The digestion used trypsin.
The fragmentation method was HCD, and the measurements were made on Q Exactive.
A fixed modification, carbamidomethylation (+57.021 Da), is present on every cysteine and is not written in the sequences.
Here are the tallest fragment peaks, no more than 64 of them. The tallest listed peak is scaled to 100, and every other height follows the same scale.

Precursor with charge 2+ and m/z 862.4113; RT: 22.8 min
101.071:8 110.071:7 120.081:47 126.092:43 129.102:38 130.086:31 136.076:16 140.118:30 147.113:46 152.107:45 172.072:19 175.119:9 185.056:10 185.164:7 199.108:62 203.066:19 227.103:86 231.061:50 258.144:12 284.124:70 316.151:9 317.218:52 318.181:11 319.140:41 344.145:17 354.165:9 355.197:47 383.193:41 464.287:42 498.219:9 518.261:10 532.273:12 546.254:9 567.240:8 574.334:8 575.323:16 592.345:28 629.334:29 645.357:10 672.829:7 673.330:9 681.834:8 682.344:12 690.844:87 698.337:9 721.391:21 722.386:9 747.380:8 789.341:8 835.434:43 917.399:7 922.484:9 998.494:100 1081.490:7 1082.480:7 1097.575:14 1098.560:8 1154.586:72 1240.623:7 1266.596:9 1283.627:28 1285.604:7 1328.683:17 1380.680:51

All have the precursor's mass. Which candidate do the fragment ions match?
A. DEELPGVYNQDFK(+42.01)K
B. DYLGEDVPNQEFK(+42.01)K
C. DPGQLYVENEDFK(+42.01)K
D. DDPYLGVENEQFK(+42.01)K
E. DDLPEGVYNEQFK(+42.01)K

E: DDLPEGVYNEQFK(+42.01)K. Matches (b and y ions) = 3 for A, 5 for B, 3 for C, 9 for D and 14 for E.

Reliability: 0.90
Fragment assignments: y1 at 147.113, y2 at 317.218, y3 at 464.287, y4 at 592.345, y5 at 721.391, y6 at 835.434, y7 at 998.494, y9 at 1154.586, y10 at 1283.627, y11 at 1380.680, y11(2+) at 690.844, y12(2+) at 747.380, b2 at 231.061, b3 at 344.145, y1-H2O at 129.102, y1-NH3 at 130.086, y4-H2O at 574.334, y4-NH3 at 575.323, y10-NH3 at 1266.596, y11-H2O(2+) at 681.834, a2 at 203.066, a3 at 316.151, internal PE-CO at 199.108, internal PE at 227.103, internal PEG at 284.124, internal FK(+42.01) at 318.181, internal PEGV at 383.193, internal PEGVY at 546.254, immonium Q at 101.071, immonium F at 120.081, immonium K(ac)-NH3 at 126.092, immonium Y at 136.076